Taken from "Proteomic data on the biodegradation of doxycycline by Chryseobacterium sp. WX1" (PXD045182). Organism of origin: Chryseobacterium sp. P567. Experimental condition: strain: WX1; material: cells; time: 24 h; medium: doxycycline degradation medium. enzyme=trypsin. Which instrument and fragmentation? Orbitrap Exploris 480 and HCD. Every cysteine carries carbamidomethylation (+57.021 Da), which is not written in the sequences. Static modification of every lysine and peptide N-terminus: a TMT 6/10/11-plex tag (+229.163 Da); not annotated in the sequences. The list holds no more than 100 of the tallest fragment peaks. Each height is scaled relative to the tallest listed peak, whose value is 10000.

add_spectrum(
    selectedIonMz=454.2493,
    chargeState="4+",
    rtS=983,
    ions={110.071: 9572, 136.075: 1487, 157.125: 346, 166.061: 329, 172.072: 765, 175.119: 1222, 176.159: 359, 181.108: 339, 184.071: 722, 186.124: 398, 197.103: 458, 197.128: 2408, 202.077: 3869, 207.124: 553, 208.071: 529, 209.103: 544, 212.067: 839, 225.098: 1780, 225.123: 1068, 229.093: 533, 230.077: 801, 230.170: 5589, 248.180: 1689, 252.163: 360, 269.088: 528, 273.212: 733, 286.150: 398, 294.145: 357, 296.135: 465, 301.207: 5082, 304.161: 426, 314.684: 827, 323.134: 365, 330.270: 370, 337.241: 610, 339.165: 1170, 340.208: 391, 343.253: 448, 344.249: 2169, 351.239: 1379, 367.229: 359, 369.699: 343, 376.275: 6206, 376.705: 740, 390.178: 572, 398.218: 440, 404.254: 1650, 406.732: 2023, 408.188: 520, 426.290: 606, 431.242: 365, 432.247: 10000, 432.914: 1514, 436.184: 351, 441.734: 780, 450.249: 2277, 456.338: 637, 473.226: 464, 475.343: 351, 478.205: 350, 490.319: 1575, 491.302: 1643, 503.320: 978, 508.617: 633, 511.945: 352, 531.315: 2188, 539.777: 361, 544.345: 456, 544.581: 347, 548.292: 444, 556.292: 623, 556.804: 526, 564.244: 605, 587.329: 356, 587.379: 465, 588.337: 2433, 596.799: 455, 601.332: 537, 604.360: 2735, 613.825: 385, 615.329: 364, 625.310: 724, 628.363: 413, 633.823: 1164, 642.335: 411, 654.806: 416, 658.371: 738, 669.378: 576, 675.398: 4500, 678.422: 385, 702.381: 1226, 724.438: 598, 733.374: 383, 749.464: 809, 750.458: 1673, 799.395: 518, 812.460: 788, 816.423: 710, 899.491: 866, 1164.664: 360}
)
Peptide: AMVGNNVSHANNK (high)
Elemental formula: C70[13C]8H130N22[15N]2O23S
Calculated monoisotopic mass: 1812.9670 Da
Share of listed intensity explained: 61%
Backbone bonds with an ion: 12 of 12
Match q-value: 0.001
Observed mass: 1812.968 Da
Explained peaks:
* 110.071 = immonium H
* 172.072 = int(GN)
* 181.108 = int(HA-28)
* 197.103 = int(SH-28)
* 209.103 = int(HA)
* 225.098 = int(SH)
* 229.093 = int(NN)
* 230.170 = whole tag
* 273.212 = a1
* 296.135 = int(SHA)
* 301.207 = b1
* 376.275 = y1
* 398.218 = y5-17^2
* 404.254 = a2
* 406.732 = y5^2
* 432.247 = b2
* 441.734 = y6-17^2
* 450.249 = y6^2
* 490.319 = y2
* 503.320 = a3
* 531.315 = b3
* 548.292 = y8-17^2
* 556.804 = y8^2
* 587.329 = y3-17
* 588.337 = b4
* 604.360 = y3
* 613.825 = y9^2
* 633.823 = y10-17^2
* 642.335 = y10^2
* 658.371 = y4-17
* 675.398 = y4
* 702.381 = b5
* 799.395 = b6-17
* 812.460 = y5
* 816.423 = b6
* 899.491 = y6